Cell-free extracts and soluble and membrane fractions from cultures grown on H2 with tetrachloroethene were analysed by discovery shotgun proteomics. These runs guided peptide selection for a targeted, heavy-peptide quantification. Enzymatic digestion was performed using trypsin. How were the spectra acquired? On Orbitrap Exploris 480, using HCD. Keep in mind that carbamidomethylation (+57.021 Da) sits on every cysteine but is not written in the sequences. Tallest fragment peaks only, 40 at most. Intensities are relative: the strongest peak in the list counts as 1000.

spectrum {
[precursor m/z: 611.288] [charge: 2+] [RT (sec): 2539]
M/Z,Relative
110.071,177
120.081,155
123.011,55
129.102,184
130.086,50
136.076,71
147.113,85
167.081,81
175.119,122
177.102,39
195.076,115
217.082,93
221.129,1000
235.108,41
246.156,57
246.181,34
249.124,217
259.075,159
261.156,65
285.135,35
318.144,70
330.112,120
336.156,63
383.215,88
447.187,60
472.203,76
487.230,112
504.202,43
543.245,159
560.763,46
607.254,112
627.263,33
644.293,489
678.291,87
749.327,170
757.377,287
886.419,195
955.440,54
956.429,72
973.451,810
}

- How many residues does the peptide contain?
  10 residues long.

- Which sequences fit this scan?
  #1 TFSEITCHAR	very high, 99%

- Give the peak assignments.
    221.129 a2
  973.451 y8
  644.293 y5
  757.377 y6
  249.124 b2
  886.419 y7
  110.071 immonium H
  543.245 y4
  120.081 immonium F
  175.119 y1
  487.230 y8++
  217.082 internal SE
  383.215 y3
  956.429 y8-NH3
  318.144 b3-H2O
  336.156 b3
  447.187 b4-H2O
  246.156 y2
  955.440 y8-H2O
  560.763 y9++
  235.108 internal FS
  627.263 y5-NH3

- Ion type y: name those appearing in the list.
  y1, y2, y3, y4, y5, y6, y7, y8 and y9.

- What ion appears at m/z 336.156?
  m/z 336.156 represents b3, namely the first 3 residues (TFS), charge 1+.

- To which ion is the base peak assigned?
  m/z 221.129 is assigned as a2, that is, the first 2 residues (TF), charge 1+, minus CO.